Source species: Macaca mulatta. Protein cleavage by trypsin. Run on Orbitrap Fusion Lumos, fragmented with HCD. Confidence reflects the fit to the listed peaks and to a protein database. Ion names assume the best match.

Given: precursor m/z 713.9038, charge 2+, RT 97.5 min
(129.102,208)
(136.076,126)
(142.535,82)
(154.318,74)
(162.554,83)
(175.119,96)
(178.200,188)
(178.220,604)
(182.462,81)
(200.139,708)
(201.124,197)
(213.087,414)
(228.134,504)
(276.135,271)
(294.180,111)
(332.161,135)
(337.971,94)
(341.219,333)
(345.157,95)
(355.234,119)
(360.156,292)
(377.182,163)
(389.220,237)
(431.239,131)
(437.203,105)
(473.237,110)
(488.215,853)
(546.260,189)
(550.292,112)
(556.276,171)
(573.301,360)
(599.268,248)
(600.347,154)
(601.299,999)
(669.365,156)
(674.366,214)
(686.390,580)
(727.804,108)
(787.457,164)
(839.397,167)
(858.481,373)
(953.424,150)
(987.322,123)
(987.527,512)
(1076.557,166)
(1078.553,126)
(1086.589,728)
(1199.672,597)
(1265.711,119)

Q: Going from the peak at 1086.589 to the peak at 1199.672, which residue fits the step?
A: Spacing 113.083 -> leucine or isoleucine (L/I), residue mass 113.084.

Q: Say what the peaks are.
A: y1 = 175.119, y3 = 431.239, y4 = 546.260, y5 = 674.366, y6 = 787.457, y7 = 858.481, y8 = 987.527, y9 = 1086.589, y10 = 1199.672, y10++ = 600.347, b2 = 228.134, b3 = 341.219, a2 = 200.139

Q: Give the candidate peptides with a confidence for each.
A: NIIVEALKDQQR
Reliability: 99%
Other contenders: none

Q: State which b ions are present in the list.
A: b2 and b3.

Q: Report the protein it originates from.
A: Fibronectin (FN1, G7N8U7), residues 2260 to 2271 (shared; other genes: 1).

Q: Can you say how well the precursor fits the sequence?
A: The error is -0.7 ppm relative to the theoretical m/z of 713.9043.

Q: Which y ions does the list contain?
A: y1, y3, y4, y5, y6, y7, y8, y9 and y10.